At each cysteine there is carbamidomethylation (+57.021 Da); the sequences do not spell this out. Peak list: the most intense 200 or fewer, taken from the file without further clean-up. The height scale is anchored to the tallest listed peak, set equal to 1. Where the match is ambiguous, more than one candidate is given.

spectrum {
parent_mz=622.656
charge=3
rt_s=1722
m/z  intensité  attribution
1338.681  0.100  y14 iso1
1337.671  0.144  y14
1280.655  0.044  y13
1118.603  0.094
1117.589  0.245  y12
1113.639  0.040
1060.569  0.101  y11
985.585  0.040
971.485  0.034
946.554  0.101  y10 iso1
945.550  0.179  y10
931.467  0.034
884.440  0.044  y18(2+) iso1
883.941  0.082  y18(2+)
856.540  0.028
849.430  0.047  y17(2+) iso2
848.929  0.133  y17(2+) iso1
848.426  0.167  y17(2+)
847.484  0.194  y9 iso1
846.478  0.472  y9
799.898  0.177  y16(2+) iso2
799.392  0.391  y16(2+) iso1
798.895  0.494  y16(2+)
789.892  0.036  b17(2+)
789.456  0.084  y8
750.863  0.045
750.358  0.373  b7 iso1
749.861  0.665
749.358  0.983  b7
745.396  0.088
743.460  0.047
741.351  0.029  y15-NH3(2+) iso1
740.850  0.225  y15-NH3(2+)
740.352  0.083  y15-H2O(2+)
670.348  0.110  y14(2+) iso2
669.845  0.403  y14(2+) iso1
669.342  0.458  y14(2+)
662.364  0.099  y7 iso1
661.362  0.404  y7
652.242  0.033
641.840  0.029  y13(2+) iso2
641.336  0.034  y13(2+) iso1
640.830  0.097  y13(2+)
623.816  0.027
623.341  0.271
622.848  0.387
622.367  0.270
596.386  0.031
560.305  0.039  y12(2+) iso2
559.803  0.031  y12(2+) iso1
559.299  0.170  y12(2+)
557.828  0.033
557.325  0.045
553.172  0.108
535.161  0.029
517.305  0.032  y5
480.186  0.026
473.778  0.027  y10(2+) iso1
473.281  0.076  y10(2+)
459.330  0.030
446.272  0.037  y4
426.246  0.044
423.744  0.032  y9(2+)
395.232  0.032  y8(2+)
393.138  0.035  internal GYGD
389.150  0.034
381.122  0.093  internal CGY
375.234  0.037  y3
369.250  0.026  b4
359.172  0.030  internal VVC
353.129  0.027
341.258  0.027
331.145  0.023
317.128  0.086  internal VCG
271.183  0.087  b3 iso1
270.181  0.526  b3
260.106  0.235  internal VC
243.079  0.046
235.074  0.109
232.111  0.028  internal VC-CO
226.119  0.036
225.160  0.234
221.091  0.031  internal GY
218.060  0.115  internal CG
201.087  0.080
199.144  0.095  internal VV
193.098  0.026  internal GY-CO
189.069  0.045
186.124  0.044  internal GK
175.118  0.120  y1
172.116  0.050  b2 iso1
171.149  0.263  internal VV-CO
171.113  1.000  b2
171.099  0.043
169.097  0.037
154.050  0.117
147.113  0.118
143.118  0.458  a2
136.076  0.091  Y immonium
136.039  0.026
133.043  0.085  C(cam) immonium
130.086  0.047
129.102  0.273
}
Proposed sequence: VAVVCGYGDVGKGSAASLR, 0.99
Mods: only the fixed ones
Molecular formula: C79H132N24O26S
Monoisotopic mass: 1864.9465 Da
Cleavages seen: 17 of 18
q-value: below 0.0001
Taxon: Caulobacter vibrioides

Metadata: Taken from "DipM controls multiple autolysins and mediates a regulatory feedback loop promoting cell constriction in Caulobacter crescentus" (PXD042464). The sample was taken from Caulobacter vibrioides. Recorded for this sample: strain: NA1000 derivative; material: cells; extract: anti-FLAG co-immunoprecipitation after formaldehyde crosslinking. Proteolytic enzyme: trypsin. Fragmentation: HCD; instrument: Q Exactive Plus.